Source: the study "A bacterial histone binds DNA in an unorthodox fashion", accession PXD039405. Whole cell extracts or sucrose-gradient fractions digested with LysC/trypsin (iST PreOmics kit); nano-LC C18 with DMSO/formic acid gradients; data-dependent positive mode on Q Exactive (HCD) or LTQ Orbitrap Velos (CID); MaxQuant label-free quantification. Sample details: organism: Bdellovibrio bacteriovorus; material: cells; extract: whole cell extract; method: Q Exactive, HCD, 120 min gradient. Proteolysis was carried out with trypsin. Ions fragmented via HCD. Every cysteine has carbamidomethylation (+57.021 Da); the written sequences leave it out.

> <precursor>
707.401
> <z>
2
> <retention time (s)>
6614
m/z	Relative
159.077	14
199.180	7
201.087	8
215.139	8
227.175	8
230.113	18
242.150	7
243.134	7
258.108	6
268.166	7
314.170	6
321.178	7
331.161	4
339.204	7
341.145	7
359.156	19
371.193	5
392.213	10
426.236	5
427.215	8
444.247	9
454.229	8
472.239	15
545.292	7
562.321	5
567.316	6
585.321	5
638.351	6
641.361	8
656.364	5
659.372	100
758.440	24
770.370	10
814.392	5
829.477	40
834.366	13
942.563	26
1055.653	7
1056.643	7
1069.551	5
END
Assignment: TGAELLAVPGIASSK
Estimated confidence: 0.99
Formula: C62H108N16O21 | Calculated monoisotopic mass: 1412.7875 Da | Bonds covered: 10 of 14 | Organism: Bdellovibrio bacteriovorus | Measured neutral mass: 1412.787 Da
Peak annotations: 321.18 is y3, 392.21 is y4, 562.32 is y6, 659.37 is y7, 758.44 is y8, 829.48 is y9, 942.56 is y10, 1055.65 is y11, 159.08 is b2, 230.11 is b3, 359.16 is b4, 472.24 is b5, 585.32 is b6, 656.36 is b7, 545.29 is y6-NH3, 641.36 is y7-H2O, 341.15 is b4-H2O, 454.23 is b5-H2O, 567.32 is b6-H2O, 638.35 is b7-H2O, 331.16 is a4, 444.25 is a5, 199.18 is int. LL-CO, 201.09 is int. AE, 215.14 is int. EL-CO, 227.18 is int. LL, 242.15 is int. GIA, 243.13 is int. EL, 258.11 is int. GAE, 268.17 is int. AVP, 314.17 is int. AEL, 339.20 is int. PGIA, 371.19 is int. GAEL, 426.24 is int. PGIAS